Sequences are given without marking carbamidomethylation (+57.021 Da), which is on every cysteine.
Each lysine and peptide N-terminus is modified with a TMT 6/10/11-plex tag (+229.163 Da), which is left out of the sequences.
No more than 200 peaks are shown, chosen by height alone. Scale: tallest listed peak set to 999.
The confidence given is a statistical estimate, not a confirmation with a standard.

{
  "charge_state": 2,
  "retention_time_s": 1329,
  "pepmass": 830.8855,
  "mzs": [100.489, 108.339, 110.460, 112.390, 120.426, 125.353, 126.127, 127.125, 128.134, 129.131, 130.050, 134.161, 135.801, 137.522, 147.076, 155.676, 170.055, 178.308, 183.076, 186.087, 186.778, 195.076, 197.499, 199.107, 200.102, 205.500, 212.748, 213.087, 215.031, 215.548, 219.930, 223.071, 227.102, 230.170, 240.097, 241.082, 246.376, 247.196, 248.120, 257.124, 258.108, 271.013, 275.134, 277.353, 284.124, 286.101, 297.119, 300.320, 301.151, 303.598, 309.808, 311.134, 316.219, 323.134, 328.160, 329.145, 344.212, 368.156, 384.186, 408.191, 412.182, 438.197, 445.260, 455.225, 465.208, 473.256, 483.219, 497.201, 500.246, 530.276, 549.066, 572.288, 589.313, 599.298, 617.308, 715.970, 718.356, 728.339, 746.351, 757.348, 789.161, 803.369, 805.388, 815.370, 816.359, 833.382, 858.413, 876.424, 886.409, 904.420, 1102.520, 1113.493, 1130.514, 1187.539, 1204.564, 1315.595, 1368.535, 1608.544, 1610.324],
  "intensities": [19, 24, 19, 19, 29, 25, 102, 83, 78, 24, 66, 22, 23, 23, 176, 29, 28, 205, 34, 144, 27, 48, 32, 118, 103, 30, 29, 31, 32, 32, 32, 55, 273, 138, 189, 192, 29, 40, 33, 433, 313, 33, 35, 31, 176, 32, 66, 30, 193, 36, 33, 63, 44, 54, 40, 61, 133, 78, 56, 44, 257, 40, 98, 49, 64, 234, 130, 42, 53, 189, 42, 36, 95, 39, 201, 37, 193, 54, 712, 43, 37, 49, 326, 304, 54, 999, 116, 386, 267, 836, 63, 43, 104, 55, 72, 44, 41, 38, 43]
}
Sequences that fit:
- NEGSESAPEGQAQQ (very high)
PTMs: only the fixed ones; Theoretical neutral mass: 1659.7539 Da; Mass error: +1.5 ppm; Bond coverage: 12 of 13; Source protein: Y-box-binding protein 1 (Ybx1, P62960); Residues whose order the peaks leave open: P8-E9
Assigned peaks: b6 = 833.382; b7 = 904.420; b5 = 746.351; y2-H2O = 257.124; a7 = 876.424; a6 = 805.388; y2-NH3 = 258.108; b6-H2O = 815.370; internal PE = 227.102; b7-H2O = 886.409; internal PEGQ = 412.182; b2 = 473.256; b4 = 617.308; a5 = 718.356; b3 = 530.276; y1 = 147.076; internal PEG = 284.124; internal GQ = 186.087; tag ion = 230.170; b1 = 344.212; internal PEGQA = 483.219; internal PE-CO = 199.107; b9 = 1130.514; internal QA = 200.102; reporter ion = 126.127; a2 = 445.260; a4 = 589.313; reporter ion = 127.125; reporter ion = 128.134; a9 = 1102.520; y3-NH3 = 329.145; b10 = 1187.539; b5-H2O = 728.339; b6-NH3 = 816.359; b11 = 1315.595; a1 = 316.219; b9-NH3 = 1113.493; y7 = 757.348; y3-H2O = 328.160; b4-H2O = 599.298; y2 = 275.134; reporter ion = 129.131

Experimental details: The sample was sourced from Mus musculus. The proteins underwent trypsin digestion. The peptide ions were fragmented by HCD; the mass spectrometer was Orbitrap Fusion Lumos.